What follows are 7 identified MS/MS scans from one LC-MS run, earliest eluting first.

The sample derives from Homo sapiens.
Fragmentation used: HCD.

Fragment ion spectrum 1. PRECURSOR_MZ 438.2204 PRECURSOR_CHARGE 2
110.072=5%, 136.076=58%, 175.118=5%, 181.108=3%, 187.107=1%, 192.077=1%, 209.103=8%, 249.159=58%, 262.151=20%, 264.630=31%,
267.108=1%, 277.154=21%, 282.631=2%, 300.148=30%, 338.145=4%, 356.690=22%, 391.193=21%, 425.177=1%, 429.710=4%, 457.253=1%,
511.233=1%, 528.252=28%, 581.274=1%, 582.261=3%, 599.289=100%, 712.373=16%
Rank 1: YLAHESR (very strong)
Molecular formula: C38H58N12O12
From protein: Coatomer subunit epsilon (COPE, O14579)
Taxon: Homo sapiens
Fragment ions:
y_1+ 175.118
y_2+ 262.151
y_3+ 391.193
y_4+ 528.252
y_4++ 264.630
y_5+ 599.289
y_5++ 300.148
y_6+ 712.373
y_6++ 356.690
b_2+ 277.154
y_5-H2O+ 581.274
y_5-NH3+ 582.261
a_2+ 249.159
precursor-NH3++ 429.710
int AH-CO 181.108
int AH 209.103
int HE 267.108
int AHE 338.145
int AHES 425.177
immonium H 110.072
immonium Y 136.076

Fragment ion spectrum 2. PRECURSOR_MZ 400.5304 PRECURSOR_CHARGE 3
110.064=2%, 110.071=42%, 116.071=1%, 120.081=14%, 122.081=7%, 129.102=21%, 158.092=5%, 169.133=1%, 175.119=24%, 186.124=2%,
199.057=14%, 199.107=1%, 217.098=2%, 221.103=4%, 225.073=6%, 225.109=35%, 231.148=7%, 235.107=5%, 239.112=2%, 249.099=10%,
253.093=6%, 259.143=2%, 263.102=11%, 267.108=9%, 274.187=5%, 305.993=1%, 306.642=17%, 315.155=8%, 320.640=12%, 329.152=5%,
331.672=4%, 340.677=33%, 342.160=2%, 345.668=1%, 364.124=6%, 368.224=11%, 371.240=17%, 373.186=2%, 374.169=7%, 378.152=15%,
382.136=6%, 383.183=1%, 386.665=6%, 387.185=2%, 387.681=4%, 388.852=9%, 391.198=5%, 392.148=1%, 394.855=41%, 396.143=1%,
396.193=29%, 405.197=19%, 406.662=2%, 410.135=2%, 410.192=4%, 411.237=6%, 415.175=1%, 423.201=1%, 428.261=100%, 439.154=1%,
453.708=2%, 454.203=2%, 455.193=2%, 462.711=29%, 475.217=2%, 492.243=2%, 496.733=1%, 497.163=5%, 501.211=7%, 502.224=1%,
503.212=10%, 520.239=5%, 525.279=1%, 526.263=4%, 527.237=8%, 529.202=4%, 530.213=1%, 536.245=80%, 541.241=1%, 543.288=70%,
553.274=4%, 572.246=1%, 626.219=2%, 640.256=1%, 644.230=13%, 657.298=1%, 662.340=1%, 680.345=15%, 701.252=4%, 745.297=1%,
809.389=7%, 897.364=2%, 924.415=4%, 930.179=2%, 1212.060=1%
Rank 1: KFDEHDGPVR (very strong)
Molecular formula: C52H78N16O17
From protein: Coatomer subunit alpha (COPA, P53621)
Taxon: Homo sapiens
Fragment ions:
y_1+ 175.119
y_2+ 274.187
y_3+ 371.240
y_3++ 186.124
y_4+ 428.261
y_5+ 543.288
y_6+ 680.345
y_6++ 340.677
y_7+ 809.389
y_7++ 405.197
y_8+ 924.415
y_8++ 462.711
y_9++ 536.245
b_3+ 391.198
b_4+ 520.239
b_5+ 657.298
b_5++ 329.152
b_6++ 386.665
b_7++ 415.175
y_1-NH3+ 158.092
y_4-NH3+ 411.237
y_5-H2O+ 525.279
y_5-NH3+ 526.263
y_6-H2O+ 662.340
y_6-H2O++ 331.672
y_7-H2O++ 396.193
y_8-H2O++ 453.708
y_9-H2O++ 527.237
b_2-NH3+ 259.143
b_3-H2O+ 373.186
b_3-NH3+ 374.169
b_4-H2O+ 502.224
b_4-NH3+ 503.212
b_5-NH3++ 320.640
b_6-NH3++ 378.152
b_7-NH3++ 406.662
b_8-NH3++ 455.193
a_4+ 492.243
precursor-NH3+++ 394.855
int FD-CO 235.107
int EH-CO 239.112
int EH-H2O 249.099
int HD 253.093
int FD 263.102
int EH 267.108
int DEH-H2O 364.124
int DEH 382.136
int EHDG 439.154
int DEHD 497.163
int FDEH 529.202
immonium H 110.071
immonium F 120.081

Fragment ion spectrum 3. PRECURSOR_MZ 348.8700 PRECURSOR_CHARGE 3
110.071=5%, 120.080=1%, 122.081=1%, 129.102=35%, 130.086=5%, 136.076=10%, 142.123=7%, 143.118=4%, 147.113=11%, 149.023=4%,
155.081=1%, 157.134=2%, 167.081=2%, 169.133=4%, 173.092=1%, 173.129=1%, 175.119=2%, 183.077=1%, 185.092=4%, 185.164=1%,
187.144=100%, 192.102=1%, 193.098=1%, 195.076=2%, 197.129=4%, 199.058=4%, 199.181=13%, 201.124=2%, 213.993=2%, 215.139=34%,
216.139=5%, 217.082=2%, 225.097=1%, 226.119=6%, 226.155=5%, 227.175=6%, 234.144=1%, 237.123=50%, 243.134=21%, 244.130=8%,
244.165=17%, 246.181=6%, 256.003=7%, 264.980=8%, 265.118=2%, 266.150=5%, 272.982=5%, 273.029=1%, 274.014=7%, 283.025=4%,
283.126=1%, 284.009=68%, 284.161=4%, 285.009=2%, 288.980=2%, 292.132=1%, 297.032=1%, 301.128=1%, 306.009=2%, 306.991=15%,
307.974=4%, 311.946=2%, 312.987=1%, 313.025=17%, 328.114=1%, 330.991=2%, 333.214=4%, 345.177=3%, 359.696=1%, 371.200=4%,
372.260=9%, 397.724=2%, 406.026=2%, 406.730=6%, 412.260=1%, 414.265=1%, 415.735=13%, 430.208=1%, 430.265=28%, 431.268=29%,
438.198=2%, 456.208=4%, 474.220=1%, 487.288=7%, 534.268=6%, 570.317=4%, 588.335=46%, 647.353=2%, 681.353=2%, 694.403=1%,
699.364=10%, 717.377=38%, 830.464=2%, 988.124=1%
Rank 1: TIIETDKPK (very strong)
Molecular formula: C46H81N11O16
From protein: Coatomer subunit delta (ARCN1, P48444)
Taxon: Homo sapiens
Fragment ions:
y_1+ 147.113
y_2+ 244.165
y_3+ 372.260
y_4+ 487.288
y_5+ 588.335
y_6+ 717.377
y_7+ 830.464
y_7++ 415.735
b_2+ 215.139
y_1-H2O+ 129.102
y_1-NH3+ 130.086
y_2-H2O+ 226.155
y_6-H2O+ 699.364
y_7-H2O++ 406.730
b_2-H2O+ 197.129
a_2+ 187.144
int TDK 345.177
int ETDK 474.220

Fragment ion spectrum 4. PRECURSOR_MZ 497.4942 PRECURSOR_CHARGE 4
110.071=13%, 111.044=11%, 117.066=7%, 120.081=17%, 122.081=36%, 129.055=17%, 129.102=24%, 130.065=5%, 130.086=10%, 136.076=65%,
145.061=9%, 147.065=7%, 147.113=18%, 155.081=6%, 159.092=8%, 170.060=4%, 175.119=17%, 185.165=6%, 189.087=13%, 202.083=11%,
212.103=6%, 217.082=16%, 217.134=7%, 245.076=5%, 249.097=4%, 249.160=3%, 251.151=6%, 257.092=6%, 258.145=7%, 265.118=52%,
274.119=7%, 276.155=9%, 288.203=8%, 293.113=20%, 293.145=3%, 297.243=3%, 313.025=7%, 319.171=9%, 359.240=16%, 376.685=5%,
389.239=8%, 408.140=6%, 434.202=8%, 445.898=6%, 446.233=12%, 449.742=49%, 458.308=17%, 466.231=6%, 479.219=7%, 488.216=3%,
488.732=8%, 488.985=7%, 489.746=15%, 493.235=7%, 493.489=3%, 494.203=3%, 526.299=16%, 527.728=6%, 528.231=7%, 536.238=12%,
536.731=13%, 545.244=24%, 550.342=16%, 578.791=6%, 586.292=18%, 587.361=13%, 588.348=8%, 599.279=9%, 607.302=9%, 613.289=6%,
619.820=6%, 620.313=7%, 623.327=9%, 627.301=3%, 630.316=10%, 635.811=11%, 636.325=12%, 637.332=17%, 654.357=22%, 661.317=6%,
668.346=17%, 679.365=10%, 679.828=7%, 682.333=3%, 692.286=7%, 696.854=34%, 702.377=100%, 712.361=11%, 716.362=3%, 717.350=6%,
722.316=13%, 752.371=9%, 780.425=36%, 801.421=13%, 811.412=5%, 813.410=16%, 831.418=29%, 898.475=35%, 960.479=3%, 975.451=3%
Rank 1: KKDEESGGGSNPFQHLEK (very strong)
Molecular formula: C84H131N25O31
From protein: Coatomer subunit gamma-1 (COPG1, Q9Y678)
Taxon: Homo sapiens
Fragment ions:
y_1+ 147.113
y_2+ 276.155
y_3+ 389.239
y_4+ 526.299
y_5+ 654.357
y_6+ 801.421
y_7+ 898.475
y_7++ 449.742
y_10++ 578.791
y_11++ 607.302
y_12++ 635.811
b_2++ 129.102
b_5+ 630.316
b_6+ 717.350
b_11++ 545.244
y_1-NH3+ 130.086
y_2-H2O+ 258.145
y_5-NH3+ 637.332
y_5-NH3++ 319.171
y_12-NH3++ 627.301
b_5-NH3+ 613.289
b_10-H2O++ 479.219
b_11-H2O++ 536.238
b_11-NH3++ 536.731
precursor-NH3++++ 493.235
int SGG 202.083
int PFQHL 623.327
int PFQHLE 752.371
immonium H 110.071
immonium F 120.081
precursor-NH3++++ isotope 493.489

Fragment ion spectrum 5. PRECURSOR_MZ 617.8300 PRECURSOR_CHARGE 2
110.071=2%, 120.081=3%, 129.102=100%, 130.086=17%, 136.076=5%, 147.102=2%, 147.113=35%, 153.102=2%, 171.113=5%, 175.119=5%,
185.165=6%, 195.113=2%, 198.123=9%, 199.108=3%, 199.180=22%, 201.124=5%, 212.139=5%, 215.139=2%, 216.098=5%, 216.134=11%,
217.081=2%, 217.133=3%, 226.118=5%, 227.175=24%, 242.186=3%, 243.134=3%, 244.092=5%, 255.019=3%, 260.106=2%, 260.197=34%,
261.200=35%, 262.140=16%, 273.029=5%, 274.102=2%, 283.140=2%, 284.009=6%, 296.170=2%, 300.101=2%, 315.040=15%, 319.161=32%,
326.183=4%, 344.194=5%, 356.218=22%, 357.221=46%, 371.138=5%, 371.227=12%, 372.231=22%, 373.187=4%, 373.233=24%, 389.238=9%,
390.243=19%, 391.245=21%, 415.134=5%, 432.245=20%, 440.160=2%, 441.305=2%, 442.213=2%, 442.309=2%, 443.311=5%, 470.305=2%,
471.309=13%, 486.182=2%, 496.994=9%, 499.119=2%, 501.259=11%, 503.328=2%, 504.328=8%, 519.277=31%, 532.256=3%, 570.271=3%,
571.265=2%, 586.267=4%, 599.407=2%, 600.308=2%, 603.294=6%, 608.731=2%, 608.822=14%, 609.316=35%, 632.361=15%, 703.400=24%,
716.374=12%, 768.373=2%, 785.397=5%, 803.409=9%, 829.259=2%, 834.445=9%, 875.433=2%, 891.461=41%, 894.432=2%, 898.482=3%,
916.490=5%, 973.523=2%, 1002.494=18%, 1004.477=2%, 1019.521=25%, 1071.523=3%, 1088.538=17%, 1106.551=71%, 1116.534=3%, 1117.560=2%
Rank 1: KSQGMALSLGDK (strong)
Molecular formula: C51H91N15O18S
From protein: Coatomer subunit beta (COPB1, P53618)
Taxon: Homo sapiens
Fragment ions:
y_1+ 147.113
y_2+ 262.140
y_3+ 319.161
y_4+ 432.245
y_5+ 519.277
y_6+ 632.361
y_7+ 703.400
y_8+ 834.445
y_9+ 891.461
y_10+ 1019.521
y_11+ 1106.551
b_2+ 216.134
b_3+ 344.194
b_5+ 532.256
b_6+ 603.294
b_7+ 716.374
b_8+ 803.409
b_9+ 916.490
b_10+ 973.523
b_11+ 1088.538
y_1-H2O+ 129.102
y_1-NH3+ 130.086
y_10-NH3+ 1002.494
b_2-H2O+ 198.123
b_2-NH3+ 199.108
b_3-H2O+ 326.183
b_6-NH3+ 586.267
b_8-H2O+ 785.397
b_9-H2O+ 898.482
b_11-NH3+ 1071.523
precursor-H2O++ 608.822
precursor-NH3++ 609.316
int LG 171.113
int LS 201.124
int SQ 216.098
int GMA 260.106
int LSLG 371.227

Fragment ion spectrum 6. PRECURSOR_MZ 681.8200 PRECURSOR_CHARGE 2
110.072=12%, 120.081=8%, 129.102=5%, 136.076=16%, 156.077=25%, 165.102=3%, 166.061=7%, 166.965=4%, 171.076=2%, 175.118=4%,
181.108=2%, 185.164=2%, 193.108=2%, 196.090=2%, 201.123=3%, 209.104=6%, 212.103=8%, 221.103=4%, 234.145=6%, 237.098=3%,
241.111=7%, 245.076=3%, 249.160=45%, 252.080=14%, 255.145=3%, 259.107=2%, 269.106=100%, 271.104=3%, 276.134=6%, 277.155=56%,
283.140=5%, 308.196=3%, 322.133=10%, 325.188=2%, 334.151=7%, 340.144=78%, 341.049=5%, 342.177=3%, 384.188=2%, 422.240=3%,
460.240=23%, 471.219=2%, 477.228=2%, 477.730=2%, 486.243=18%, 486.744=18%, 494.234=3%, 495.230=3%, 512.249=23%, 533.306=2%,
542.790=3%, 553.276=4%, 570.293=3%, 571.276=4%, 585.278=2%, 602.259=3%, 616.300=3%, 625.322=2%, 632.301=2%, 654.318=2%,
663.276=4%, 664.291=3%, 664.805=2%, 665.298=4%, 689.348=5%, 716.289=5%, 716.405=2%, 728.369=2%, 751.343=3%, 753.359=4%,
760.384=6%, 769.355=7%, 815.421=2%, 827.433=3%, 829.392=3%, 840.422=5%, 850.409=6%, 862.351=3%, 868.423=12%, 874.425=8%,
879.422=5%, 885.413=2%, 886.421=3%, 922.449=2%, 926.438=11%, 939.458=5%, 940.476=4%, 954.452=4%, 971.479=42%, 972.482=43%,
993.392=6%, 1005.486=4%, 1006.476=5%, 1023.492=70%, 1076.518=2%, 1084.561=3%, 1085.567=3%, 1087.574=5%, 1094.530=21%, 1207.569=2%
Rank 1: MHAPPINMESVH (very strong)
Molecular formula: C58H91N17O17S2
From protein: Coatomer subunit delta (ARCN1, P48444)
Taxon: Homo sapiens
Fragment ions:
y_1+ 156.077
y_2+ 255.145
y_3+ 342.177
y_4+ 471.219
y_5+ 602.259
y_7+ 829.392
y_8+ 926.438
y_9+ 1023.492
y_9++ 512.249
y_10+ 1094.530
y_11++ 616.300
b_2+ 269.106
b_3+ 340.144
b_11+ 1207.569
y_9-H2O+ 1005.486
y_10-H2O+ 1076.518
b_3-H2O+ 322.133
a_2+ 241.111
int HA-CO 181.108
int HA 209.104
int PPI 308.196
int PIN 325.188
int PPIN 422.240
int PPINM 553.276
immonium H 110.072

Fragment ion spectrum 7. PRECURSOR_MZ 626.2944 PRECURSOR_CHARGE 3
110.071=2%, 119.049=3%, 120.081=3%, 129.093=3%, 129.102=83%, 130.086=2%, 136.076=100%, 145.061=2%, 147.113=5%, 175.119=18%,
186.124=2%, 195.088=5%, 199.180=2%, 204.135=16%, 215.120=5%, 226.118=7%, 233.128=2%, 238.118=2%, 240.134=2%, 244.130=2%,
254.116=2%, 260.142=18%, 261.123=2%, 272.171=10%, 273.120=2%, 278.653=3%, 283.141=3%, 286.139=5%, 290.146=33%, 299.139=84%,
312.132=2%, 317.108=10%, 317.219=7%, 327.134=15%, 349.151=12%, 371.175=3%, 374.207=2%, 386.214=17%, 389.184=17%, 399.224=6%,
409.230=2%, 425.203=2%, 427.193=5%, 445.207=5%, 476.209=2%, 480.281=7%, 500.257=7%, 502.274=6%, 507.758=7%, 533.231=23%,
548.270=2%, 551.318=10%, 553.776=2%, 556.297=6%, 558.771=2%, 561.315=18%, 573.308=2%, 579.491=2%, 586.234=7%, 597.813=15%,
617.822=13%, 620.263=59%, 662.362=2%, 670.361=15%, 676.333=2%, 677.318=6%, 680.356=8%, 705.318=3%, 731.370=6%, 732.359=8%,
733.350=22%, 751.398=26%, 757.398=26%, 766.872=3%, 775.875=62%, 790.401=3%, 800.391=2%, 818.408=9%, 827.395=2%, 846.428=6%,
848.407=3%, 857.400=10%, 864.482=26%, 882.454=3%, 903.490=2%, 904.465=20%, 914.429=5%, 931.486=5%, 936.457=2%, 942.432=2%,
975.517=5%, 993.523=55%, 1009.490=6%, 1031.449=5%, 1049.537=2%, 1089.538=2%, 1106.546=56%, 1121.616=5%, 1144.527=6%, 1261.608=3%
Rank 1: YYSGGDKPYLISGADDR (very strong)
Molecular formula: C83H121N21O29
From protein: Coatomer subunit beta' (COPB2, P35606)
Taxon: Homo sapiens
Fragment ions:
y_1+ 175.119
y_2+ 290.146
y_4+ 476.209
y_5+ 533.231
y_6+ 620.263
y_7+ 733.350
y_8+ 846.428
y_9+ 1009.490
y_10+ 1106.546
y_10++ 553.776
y_11++ 617.822
y_14++ 732.359
y_15++ 775.875
y_16++ 857.400
b_2+ 327.134
b_9+ 1031.449
b_10+ 1144.527
y_2-NH3+ 273.120
y_15-H2O++ 766.872
y_16-H2O++ 848.407
a_2+ 299.139
int SG 145.061
int PY-CO 233.128
int DK 244.130
int PY 261.123
int SGGD 317.108
int PYL 374.207
immonium Y 136.076